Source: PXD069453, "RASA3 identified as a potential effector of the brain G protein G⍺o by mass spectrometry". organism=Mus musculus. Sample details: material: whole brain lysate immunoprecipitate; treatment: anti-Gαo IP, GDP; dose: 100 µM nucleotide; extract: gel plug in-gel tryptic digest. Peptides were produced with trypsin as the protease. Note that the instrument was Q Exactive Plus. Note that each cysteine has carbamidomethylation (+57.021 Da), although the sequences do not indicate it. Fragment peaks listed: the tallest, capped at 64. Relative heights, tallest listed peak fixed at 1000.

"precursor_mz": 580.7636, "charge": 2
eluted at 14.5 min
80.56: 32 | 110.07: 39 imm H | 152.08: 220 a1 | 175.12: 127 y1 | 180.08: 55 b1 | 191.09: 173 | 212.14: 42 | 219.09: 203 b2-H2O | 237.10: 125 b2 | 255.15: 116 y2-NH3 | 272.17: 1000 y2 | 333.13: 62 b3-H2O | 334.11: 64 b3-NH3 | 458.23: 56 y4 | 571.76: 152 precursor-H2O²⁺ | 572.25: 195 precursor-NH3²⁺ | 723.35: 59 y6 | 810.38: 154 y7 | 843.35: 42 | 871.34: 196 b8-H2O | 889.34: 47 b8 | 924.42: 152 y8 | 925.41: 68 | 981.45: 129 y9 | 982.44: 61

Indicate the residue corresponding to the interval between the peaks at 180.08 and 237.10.
Spacing 57.02 -> glycine (G), residue mass 57.02.

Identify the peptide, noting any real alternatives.
[+42.0106]-HGNSHQGEPR - 90%

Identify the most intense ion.
Peak m/z 272.17 -> y2: the last 2 residues (PR), charge 1+.

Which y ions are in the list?
y1, y2, y4, y6, y7, y8 and y9.

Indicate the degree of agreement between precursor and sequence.
The calculated m/z comes out at 580.7632, for an error of +0.7 ppm.